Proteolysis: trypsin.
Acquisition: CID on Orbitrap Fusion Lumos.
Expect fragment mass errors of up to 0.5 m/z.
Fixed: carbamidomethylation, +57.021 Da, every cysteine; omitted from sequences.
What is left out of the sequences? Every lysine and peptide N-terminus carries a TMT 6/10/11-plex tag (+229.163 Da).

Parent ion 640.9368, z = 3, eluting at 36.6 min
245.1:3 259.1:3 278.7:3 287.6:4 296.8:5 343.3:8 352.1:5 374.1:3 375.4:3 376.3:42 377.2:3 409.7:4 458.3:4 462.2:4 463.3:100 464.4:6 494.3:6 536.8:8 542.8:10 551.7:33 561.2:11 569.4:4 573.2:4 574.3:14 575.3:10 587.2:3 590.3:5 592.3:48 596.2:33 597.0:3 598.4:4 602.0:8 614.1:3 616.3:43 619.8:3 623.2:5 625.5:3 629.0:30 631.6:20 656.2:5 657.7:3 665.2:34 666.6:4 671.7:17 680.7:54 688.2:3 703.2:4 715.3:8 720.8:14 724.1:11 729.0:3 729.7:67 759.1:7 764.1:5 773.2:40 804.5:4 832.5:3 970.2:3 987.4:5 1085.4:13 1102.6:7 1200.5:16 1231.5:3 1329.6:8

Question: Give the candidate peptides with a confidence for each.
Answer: LDDDS[+79.9663]DDDEESK
Confidence: almost certain
Not ruled out: none found

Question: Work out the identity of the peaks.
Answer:
296.8,y3++
343.3,b1
376.3,y1
377.2,y1 isotope
458.3,b2
463.3,y2
464.4,y2 isotope
494.3,b7-H3PO4++
551.7,b8-H3PO4++
573.2,b3
574.3,y3-H2O
592.3,y3
616.3,b9-H3PO4++
656.2,b9-H2O++
665.2,b9++
680.7,b10-H3PO4++
688.2,b4
720.8,b10-H2O++
724.1,b11-H3PO4++ or y10-NH3++
729.7,b10++
773.2,b11++
987.4,b7-H3PO4
1085.4,b7
1102.6,b8-H3PO4
1200.5,b8
1231.5,b9-H3PO4
1329.6,b9

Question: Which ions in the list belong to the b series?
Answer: b1, b2, b3, b4, b7, b8, b9, b10 and b11.